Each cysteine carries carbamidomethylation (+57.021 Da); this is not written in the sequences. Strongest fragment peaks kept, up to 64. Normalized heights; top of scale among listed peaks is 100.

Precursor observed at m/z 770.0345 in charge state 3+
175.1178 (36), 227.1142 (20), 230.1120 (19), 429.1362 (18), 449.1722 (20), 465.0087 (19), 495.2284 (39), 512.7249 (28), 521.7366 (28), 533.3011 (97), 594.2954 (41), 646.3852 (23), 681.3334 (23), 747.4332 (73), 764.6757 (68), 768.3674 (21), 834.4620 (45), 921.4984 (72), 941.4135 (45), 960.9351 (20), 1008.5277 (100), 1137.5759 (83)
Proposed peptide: AGTHQVSMETQESSSTLTVASR selected as M+1 - 0.90
Intensity explained: 80%
Source protein: A-kinase anchor protein 10, mitochondrial (AKAP10, O43572)
Protein positions: 255-276
Organism: Homo sapiens
Precursor neutral mass: 2307.082 Da (M+1 peak)
Peak assignments: {"175.1178": "y1", "533.3011": "y5", "646.3852": "y6", "747.4332": "y7", "834.4620": "y8", "921.4984": "y9", "1008.5277": "y10", "1137.5759": "y11", "230.1120": "b3", "495.2284": "b5", "594.2954": "b6", "681.3334": "b7", "941.4135": "b9", "521.7366": "b10 2+", "512.7249": "b10-H2O 2+"}

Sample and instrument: The biological source of the sample is Homo sapiens. Conditions of this sample: clinical group: rheumatoid arthritis; material: CD8+ T cells; treatment: tocilizumab; time: 4 months; method: LC-MS/MS Q Exactive. Proteins were digested with trypsin. The peptide ions were fragmented by HCD.